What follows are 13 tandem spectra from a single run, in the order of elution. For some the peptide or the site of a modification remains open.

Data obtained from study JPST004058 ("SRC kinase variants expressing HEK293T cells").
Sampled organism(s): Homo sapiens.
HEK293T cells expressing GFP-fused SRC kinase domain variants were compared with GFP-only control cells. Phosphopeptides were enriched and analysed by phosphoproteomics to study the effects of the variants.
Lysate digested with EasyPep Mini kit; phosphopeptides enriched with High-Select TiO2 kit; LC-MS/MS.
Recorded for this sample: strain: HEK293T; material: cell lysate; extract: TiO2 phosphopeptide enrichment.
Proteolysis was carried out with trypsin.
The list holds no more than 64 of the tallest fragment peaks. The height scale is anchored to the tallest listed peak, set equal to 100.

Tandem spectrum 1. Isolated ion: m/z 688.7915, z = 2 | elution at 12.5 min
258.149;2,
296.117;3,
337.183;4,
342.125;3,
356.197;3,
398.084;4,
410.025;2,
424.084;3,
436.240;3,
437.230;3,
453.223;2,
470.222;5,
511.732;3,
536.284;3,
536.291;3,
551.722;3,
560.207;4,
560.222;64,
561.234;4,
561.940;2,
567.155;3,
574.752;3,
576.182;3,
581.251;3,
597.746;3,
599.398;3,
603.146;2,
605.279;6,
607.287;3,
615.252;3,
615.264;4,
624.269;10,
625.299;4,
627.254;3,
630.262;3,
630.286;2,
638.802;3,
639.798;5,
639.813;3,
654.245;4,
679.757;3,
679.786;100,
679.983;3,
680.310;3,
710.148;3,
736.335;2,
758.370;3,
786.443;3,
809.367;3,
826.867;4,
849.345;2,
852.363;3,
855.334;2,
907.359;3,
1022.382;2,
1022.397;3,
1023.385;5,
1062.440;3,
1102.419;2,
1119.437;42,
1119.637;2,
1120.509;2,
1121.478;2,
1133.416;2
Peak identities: 470.222 b4, 560.222 y9^2, 581.251 b5-H2O, 615.264 y10-H2O^2, 624.269 y10^2, 639.798 precursor-H3PO4^2, 679.786 precursor-H2O^2, 907.359 y7, 1022.382 y8, 1102.419 y9-NH3, 1119.437 y9
Leading candidate: EKPDEY[Phospho]VSSSR
Posterior probability: 75%

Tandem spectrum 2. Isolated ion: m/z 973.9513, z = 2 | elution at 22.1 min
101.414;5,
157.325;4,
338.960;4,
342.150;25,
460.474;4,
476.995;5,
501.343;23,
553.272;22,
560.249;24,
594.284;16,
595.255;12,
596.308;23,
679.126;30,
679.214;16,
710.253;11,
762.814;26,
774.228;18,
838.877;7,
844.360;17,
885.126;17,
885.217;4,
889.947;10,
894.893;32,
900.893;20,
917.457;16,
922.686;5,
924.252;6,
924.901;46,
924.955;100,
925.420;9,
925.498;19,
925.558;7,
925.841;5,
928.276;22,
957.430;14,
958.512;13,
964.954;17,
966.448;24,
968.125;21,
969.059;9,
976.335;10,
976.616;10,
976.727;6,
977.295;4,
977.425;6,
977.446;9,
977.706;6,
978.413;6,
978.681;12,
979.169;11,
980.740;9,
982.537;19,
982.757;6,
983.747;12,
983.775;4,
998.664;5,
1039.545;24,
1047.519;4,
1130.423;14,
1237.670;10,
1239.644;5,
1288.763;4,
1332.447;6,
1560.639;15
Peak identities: 501.343 y4, 710.253 b7, 838.877 y16^2, 844.360 b17^2, 900.893 b18^2, 924.955 precursor-H3PO4^2, 964.954 precursor-H2O^2, 982.537 y9, 1039.545 y10, 1237.670 y12
Leading candidate: AAQGSQS[Phospho]PTGHEGGTIQLK
Posterior probability: 70%
Runners-up: AAQGS[Phospho]QSPTGHEGGTIQLK, 15%
The site of the modification is ambiguous.

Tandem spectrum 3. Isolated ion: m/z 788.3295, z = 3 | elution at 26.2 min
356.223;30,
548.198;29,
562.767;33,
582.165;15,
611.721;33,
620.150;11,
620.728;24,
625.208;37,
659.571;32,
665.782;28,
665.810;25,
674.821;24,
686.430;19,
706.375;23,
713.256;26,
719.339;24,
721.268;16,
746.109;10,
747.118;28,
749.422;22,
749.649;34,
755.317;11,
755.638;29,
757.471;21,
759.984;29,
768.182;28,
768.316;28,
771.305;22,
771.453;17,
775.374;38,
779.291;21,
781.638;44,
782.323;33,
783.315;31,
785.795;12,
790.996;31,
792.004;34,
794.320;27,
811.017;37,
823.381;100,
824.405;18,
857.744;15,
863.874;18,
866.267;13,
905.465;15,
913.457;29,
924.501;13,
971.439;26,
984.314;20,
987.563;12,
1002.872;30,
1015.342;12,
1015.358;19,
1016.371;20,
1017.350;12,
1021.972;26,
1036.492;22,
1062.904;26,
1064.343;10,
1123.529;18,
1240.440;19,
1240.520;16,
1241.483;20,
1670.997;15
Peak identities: 611.721 b9-H2O^2, 620.728 b9^2, 665.810 y13-H2O^2, 674.821 y13^2, 721.268 b11^2, 782.323 precursor-H2O^3, 823.381 y8, 1015.342 b7, 1036.492 y10, 1123.529 y11, 1240.440 b9
Leading candidate: MSEHY[Phospho]WTPQSNVSNETSTGK
Posterior probability: 85%
Bond coverage: 5 of 19 | Order not fixed by the main ion series: M1-T7, P8-Q9, S13-K20

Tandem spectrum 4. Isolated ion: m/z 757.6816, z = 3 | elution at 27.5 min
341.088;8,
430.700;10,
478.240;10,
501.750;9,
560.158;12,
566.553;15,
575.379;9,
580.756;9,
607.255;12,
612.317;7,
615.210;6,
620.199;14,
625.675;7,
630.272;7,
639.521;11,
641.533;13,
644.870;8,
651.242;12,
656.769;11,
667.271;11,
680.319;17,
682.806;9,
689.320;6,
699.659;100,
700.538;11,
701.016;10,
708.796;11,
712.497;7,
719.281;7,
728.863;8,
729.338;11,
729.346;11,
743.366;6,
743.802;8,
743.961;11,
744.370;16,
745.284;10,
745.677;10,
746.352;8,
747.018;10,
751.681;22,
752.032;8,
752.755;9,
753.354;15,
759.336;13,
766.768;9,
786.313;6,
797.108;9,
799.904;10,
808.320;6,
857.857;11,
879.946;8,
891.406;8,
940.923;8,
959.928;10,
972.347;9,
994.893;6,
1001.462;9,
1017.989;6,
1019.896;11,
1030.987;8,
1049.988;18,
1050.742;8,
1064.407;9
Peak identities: 501.750 y10^2, 699.659 y19^3, 708.796 b12^2, 743.366 y14^2, 743.802 b13-NH3^2, 751.681 precursor-H2O^3, 786.313 b7, 799.904 y15^2, 857.857 b16^2, 940.923 b18-H2O^2
Leading candidate: SSPY[Phospho]GTLKPEEM[Oxidation]SGPGLAEPK
Posterior probability: 80%
Runners-up: SS[Phospho]PYGTLKPEEM[Oxidation]SGPGLAEPK, 5%
The site of the modification is ambiguous.

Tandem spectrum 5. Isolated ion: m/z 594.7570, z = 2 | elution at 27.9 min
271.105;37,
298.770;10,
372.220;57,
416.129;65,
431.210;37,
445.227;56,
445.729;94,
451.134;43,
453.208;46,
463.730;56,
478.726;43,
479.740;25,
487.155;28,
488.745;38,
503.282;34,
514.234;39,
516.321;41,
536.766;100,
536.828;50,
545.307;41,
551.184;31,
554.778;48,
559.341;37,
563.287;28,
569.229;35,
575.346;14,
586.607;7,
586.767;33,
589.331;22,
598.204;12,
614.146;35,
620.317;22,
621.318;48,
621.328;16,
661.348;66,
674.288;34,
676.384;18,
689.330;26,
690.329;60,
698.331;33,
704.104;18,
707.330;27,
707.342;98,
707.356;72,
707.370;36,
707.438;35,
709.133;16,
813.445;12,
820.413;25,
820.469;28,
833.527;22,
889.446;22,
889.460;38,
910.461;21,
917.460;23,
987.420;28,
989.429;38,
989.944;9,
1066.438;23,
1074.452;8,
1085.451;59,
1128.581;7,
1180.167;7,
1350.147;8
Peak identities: 271.105 b3-H3PO4, 445.227 y9-H3PO4^2, 488.745 y10-H3PO4^2, 551.184 b5-H2O, 563.287 y5, 620.317 y6, 689.330 y7-H2O, 707.342 y7, 820.413 y8, 889.446 y9-H3PO4, 987.420 y9, 1074.452 y10
Leading candidate: NSS[Phospho]ISGPFGSR
Posterior probability: 95%
Bond coverage: 6 of 10 | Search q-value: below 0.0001 | Order not fixed by the main ion series: P7-R11

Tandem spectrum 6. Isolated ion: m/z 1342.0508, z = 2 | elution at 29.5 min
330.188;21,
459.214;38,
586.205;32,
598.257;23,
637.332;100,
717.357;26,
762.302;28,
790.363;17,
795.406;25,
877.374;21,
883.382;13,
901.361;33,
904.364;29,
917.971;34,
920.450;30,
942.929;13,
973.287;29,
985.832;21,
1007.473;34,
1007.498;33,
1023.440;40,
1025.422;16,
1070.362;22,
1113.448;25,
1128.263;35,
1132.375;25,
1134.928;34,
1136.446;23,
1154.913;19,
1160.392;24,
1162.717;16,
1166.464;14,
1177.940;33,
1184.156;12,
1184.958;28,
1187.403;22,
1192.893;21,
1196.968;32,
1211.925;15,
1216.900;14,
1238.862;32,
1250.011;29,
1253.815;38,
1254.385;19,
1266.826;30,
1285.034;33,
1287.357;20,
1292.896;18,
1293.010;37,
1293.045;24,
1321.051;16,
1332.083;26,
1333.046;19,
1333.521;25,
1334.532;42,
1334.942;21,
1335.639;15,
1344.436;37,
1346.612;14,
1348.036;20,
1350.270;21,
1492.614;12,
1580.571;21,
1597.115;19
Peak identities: 637.332 y6, 904.364 y15^2, 920.450 y9, 1007.473 y10, 1285.034 y23^2, 1333.046 precursor-H2O^2, 1492.614 y13
Leading candidate: NASSVSQDSWEQNY[Phospho]SPGEGFQSAK
Posterior probability: 55%
Runners-up: NASSVSQDSWEQNYS[Phospho]PGEGFQSAK, 35%
The site of the modification is ambiguous.

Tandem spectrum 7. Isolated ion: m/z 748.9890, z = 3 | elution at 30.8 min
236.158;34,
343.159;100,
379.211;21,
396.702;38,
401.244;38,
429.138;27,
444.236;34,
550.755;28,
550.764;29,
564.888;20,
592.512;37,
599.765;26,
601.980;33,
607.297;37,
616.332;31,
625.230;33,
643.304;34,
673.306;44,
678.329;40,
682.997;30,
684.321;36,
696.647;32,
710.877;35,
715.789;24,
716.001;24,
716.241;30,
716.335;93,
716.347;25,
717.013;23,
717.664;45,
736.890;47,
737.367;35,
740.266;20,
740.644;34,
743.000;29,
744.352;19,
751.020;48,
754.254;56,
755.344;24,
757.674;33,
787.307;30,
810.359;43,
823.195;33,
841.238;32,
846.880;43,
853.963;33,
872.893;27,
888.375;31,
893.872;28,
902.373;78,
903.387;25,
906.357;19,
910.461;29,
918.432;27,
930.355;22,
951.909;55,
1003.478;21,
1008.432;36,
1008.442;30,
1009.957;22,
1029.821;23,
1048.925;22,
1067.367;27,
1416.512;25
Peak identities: 343.159 b3, 550.764 y9-H3PO4^2, 599.765 y9^2, 716.335 precursor-H3PO4^3, 743.000 precursor-H2O^3, 893.872 y14-NH3^2, 902.373 y14^2, 951.909 y15^2, 1008.442 y16^2
Leading candidate: DNLVSS[Phospho]IHTDDS[Phospho]LEVERR
Posterior probability: 30%
Runners-up: DNLVS[Phospho]SIHTDDS[Phospho]LEVERR, 15%
The site of the modification is ambiguous.

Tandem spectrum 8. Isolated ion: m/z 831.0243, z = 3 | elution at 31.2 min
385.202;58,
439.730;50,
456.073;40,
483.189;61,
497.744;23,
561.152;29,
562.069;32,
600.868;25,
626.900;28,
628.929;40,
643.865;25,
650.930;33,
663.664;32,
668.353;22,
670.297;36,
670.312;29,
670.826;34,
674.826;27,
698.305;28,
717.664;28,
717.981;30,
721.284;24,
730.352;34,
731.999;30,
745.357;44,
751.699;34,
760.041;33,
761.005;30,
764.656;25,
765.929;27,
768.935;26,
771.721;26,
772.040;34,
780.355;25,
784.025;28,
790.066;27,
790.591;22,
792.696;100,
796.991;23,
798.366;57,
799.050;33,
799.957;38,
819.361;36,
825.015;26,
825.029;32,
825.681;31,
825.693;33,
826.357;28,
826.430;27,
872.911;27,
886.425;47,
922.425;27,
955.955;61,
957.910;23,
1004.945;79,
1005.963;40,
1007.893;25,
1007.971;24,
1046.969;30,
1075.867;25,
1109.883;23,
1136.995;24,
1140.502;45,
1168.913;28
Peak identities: 439.730 y7^2, 483.189 b4, 730.352 y12^2, 798.366 precursor-H3PO4^3, 825.015 precursor-H2O^3, 872.911 y15^2, 955.955 y17-H3PO4^2, 1004.945 y17^2, 1140.502 y20-H3PO4^2
Leading candidate: LSTT[Phospho]PS[Phospho]PTSSLHEDGVEDFRR
Posterior probability: 40%
Runners-up: LS[Phospho]TTPS[Phospho]PTSSLHEDGVEDFRR, 30%; LST[Phospho]TPS[Phospho]PTSSLHEDGVEDFRR, 5%
The site of the modification is ambiguous.

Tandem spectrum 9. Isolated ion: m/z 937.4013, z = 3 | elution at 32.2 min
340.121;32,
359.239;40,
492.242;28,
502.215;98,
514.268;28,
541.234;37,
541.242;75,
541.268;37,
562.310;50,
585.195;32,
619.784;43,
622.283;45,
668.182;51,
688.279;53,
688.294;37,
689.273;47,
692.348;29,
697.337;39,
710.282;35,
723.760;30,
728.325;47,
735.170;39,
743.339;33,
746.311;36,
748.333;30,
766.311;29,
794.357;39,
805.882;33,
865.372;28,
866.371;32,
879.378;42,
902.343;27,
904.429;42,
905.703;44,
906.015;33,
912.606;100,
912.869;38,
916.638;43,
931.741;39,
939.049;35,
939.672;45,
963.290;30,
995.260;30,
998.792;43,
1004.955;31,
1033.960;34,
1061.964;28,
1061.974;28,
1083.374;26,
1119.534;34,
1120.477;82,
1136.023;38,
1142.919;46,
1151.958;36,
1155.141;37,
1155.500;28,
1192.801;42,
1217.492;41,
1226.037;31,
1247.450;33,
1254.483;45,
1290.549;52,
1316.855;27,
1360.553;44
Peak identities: 502.215 b5, 541.234 y9^2, 688.279 b7, 1004.955 y18^2, 1061.964 y20^2, 1151.958 b23-H2O^2, 1226.037 y24^2, 1290.549 y25^2
Leading candidate: TEEAAADGGGGMQNEPLTPGY[Phospho]HGFPAR
Posterior probability: 55%

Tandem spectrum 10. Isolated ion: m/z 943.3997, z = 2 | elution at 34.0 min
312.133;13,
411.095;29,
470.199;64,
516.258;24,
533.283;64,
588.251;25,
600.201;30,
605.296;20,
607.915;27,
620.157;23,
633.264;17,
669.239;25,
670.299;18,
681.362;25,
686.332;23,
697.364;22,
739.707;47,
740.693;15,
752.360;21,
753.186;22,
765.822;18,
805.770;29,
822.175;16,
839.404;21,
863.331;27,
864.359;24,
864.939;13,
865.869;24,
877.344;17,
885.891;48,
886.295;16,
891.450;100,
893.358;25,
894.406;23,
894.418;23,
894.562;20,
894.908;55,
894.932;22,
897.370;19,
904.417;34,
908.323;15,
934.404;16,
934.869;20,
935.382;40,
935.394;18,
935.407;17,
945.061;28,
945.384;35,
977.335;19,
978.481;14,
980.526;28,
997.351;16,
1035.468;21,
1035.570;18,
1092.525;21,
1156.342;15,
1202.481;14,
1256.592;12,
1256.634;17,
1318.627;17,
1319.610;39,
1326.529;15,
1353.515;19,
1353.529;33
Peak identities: 470.199 b5-H3PO4, 516.258 y4-NH3, 533.283 y4, 864.359 y14^2, 891.450 y7, 894.406 precursor-H3PO4^2, 897.370 b9-H3PO4, 908.323 b8, 934.404 precursor-H2O^2, 977.335 b9-H2O, 978.481 y8, 1092.525 y9, 1318.627 y11, 1353.515 b12
Leading candidate: SANNT[Phospho]PENSPNFPNFR
Posterior probability: 75%
Runners-up: S[Phospho]ANNTPENSPNFPNFR, 15%
The site of the modification is ambiguous.

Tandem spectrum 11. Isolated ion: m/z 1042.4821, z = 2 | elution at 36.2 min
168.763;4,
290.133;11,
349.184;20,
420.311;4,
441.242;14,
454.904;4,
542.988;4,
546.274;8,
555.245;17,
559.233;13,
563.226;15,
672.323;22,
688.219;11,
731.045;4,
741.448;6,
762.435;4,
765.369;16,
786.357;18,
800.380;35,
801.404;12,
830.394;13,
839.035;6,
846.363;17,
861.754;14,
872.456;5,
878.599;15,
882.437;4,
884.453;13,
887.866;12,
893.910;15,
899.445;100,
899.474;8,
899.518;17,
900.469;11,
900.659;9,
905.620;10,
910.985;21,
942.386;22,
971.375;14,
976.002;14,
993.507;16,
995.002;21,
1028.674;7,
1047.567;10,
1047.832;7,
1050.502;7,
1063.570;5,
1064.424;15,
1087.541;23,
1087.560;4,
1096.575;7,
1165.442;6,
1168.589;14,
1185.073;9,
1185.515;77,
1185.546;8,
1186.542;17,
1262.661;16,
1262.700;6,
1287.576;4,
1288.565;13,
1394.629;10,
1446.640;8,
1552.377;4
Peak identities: 290.133 internal-STT, 349.184 y3, 559.233 b6, 672.323 b7, 800.380 b8, 882.437 b9-NH3, 899.445 b9, 900.469 y18-H3PO4^2, 971.375 y9-H2O, 993.507 precursor-H3PO4^2, 1087.541 y11-H3PO4, 1185.515 y11, 1394.629 y13-H2O, 1446.640 b14
Leading candidate: DALGDSLQVPVS[Phospho]PSSTTSSR
Posterior probability: 50%
Runners-up: DALGDSLQVPVSPS[Phospho]STTSSR, 15%; DALGDSLQVPVSPSS[Phospho]TTSSR, 10%; DALGDSLQVPVSPSSTT[Phospho]SSR, 5%
The site of the modification is ambiguous.

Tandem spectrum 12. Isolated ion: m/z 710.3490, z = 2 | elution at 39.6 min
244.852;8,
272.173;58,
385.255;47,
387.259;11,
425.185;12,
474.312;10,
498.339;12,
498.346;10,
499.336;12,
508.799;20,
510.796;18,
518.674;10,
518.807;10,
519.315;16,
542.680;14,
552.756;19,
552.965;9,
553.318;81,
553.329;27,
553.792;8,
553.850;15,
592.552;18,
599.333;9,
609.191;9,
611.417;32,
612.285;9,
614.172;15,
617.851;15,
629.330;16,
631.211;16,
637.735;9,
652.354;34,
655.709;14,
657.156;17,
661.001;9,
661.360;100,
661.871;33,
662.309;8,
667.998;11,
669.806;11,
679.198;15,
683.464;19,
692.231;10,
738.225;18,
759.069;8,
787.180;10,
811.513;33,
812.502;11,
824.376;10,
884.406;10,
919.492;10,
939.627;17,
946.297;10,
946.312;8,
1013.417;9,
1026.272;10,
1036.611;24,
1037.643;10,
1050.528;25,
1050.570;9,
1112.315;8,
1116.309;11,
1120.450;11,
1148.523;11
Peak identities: 272.173 y2, 385.255 y3, 498.339 y4, 518.807 y9^2, 553.318 y10-H3PO4^2, 609.191 b5, 611.417 y5, 617.851 y11-H3PO4^2, 661.360 precursor-H3PO4^2, 738.225 b6, 811.513 y7, 824.376 b8-H3PO4, 1036.611 y9, 1050.528 b10-H3PO4, 1148.523 b10
Leading candidate: SES[Phospho]PQEALLLPR
Posterior probability: 95%
Bond coverage: 7 of 11 | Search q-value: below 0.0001 | Order not fixed by the main ion series: S1-S3, P4-Q5, P11-R12

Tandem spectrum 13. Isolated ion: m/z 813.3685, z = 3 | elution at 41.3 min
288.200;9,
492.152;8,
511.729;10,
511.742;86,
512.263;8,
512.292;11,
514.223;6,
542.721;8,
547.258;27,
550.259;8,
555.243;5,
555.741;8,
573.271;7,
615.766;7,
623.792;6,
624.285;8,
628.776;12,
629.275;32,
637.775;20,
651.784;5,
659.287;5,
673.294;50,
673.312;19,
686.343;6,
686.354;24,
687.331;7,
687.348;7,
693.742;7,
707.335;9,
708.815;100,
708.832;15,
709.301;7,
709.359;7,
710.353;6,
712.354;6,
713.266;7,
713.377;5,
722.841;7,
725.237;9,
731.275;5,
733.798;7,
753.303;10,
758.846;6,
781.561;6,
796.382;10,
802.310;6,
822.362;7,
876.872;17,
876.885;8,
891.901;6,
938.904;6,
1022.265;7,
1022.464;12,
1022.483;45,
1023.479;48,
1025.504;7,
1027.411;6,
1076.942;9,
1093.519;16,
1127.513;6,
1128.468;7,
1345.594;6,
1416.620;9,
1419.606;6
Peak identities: 288.200 y2, 492.152 internal-Y[Phospho]TF, 511.742 y8^2, 547.258 y9^2, 555.243 b5-H2O, 573.271 b5, 628.776 b10-H2O^2, 629.275 b10-NH3^2, 637.775 b10^2, 673.294 b11^2, 686.343 b6, 708.815 b12^2, 709.359 y5, 731.275 internal-PY[Phospho]TFAA, 796.382 y6, 876.885 y14^2, 1022.483 y8, 1023.479 y8 iso1, 1093.519 y9, 1345.594 b11, 1416.620 b12
Leading candidate: ATRDELPY[Phospho]TFAAPESYEELR
Posterior probability: 90%
Bond coverage: 8 of 19 | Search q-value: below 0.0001 | Order not fixed by the main ion series: A1-E5, P7-F10, P13-E14, Y16-E18, L19-R20